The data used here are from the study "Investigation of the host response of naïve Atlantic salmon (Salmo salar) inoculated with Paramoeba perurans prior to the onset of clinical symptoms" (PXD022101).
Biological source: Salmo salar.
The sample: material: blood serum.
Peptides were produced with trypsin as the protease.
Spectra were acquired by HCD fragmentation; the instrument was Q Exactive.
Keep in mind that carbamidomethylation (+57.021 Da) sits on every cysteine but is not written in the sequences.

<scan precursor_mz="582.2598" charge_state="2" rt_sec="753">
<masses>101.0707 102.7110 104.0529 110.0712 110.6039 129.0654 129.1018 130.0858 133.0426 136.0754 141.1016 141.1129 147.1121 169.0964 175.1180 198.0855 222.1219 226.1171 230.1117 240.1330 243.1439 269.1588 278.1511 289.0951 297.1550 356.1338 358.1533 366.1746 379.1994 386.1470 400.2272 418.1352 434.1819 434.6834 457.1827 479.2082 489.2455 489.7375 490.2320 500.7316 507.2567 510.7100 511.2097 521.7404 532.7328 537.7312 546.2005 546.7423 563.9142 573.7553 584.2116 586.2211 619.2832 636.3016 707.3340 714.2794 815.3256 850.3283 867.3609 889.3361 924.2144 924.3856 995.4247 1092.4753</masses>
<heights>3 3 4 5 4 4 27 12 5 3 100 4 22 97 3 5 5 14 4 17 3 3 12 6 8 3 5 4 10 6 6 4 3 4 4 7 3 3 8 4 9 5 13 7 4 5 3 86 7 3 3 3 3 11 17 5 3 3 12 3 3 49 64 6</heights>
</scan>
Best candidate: APAGCAEQTMK (0.99)
Formula: C46H78N14O17S2; Monoisotopic mass: 1162.5111 Da; Cleavages seen: 10 of 10; Protein: Complement C4 (LOC106573398, A0ABM3EVL7); Precursor neutral mass: 1162.505 Da; Order taken from the database: none
Ion assignments: 147.1121 -> y1+; 278.1511 -> y2+; 379.1994 -> y3+; 507.2567 -> y4+; 636.3016 -> y5+; 707.3340 -> y6+; 867.3609 -> y7+; 434.1819 -> y7++; 924.3856 -> y8+; 995.4247 -> y9+; 1092.4753 -> y10+; 546.7423 -> y10++; 169.0964 -> b2+; 240.1330 -> b3+; 297.1550 -> b4+; 457.1827 -> b5+; 129.1018 -> y1-H2O+; 130.0858 -> y1-NH3+; 489.2455 -> y4-H2O+; 490.2320 -> y4-NH3+; 537.7312 -> y10-H2O++; 222.1219 -> b3-H2O+; 141.1016 -> a2+; 269.1588 -> a4+; 129.0654 -> internal AG; 226.1171 -> internal PAG; 230.1117 -> internal QT; 289.0951 -> internal AGC; 386.1470 -> internal PAGC; 418.1352 -> internal GCAE; 101.0707 -> immonium Q; 104.0529 -> immonium M; 133.0426 -> immonium C(cam); 434.6834 -> y7++ 13C